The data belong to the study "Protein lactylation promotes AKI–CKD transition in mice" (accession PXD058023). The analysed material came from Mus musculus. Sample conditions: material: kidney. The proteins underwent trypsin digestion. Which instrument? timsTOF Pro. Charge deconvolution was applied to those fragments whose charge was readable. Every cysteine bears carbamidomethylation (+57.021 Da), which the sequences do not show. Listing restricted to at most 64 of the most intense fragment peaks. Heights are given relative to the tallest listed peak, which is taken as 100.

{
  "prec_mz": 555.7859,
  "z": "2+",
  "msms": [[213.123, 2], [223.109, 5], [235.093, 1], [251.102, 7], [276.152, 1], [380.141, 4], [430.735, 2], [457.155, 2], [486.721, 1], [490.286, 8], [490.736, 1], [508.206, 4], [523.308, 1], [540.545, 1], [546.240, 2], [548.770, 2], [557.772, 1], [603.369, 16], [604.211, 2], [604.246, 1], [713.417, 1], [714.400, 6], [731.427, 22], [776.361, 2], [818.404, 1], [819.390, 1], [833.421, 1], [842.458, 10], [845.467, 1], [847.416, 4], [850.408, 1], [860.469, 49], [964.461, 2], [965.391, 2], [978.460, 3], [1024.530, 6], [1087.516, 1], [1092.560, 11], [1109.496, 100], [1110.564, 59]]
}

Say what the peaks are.
y2 +EK = 276.152; y3 +K[hydroxyisobutyryl] = 490.286; y4 +L = 603.369; y5 +Q = 731.427; y6 +E = 860.469; y6²⁺ = 430.735; b2 +SY = 251.102; b3 +E = 380.141; b4 +Q = 508.206; b7 +LK[hydroxyisobutyryl]E = 964.461; y5-H2O = 713.417; y5-NH3 = 714.400; y6-H2O = 842.458; a2 = 223.109; precursor = 1110.564

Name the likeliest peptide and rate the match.
SYEQLK[hydroxyisobutyryl]EK
Conf.: 0.90

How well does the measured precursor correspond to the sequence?
The error is -2.9 ppm, given a calculated m/z of 555.7875.

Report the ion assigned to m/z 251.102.
You are looking at b2 at m/z 251.102, which corresponds to the first 2 residues (SY), charge 1+.